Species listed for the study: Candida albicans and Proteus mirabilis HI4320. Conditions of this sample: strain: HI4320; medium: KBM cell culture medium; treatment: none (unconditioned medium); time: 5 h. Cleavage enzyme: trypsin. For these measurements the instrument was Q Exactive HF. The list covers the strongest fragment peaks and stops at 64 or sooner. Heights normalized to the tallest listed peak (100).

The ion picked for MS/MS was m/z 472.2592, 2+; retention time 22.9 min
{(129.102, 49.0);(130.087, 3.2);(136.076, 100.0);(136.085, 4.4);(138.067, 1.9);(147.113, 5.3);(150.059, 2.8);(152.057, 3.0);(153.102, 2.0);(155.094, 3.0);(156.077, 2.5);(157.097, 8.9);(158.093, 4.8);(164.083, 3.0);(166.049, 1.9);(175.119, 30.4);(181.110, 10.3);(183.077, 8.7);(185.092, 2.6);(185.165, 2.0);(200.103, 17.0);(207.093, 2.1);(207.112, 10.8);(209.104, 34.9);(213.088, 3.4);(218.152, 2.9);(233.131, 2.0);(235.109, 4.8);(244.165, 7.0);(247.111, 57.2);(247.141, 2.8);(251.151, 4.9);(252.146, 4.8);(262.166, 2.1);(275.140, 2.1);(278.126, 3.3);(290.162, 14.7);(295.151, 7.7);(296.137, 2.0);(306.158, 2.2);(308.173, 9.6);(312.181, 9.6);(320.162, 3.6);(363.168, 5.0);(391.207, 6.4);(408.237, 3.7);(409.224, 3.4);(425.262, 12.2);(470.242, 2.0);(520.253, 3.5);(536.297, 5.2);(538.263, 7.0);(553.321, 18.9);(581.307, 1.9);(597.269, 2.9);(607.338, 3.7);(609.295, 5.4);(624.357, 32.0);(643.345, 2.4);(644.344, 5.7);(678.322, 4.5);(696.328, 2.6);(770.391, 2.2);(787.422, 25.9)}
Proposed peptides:
#1 GVYAQLHR 99%
Theoretical neutral mass: 942.5035 Da
Protein match: Lipid A export ATP-binding/permease protein (msbA, B4ET30)
Taxon: Proteus mirabilis
Order not shown by the fragments: G1-V2
Peak labels:
129.102,a2
136.076,imm. Y
157.097,b2
158.093,y1-NH3
175.119,y1
200.103,internal AQ
207.112,internal YA-CO
235.109,internal YA
251.151,internal LH
295.151,y2-NH3
312.181,y2
320.162,b3
363.168,internal YAQ
408.237,y3-NH3
425.262,y3
536.297,y4-NH3
553.321,y4
607.338,y5-NH3
624.357,y5
770.391,y6-NH3
787.422,y6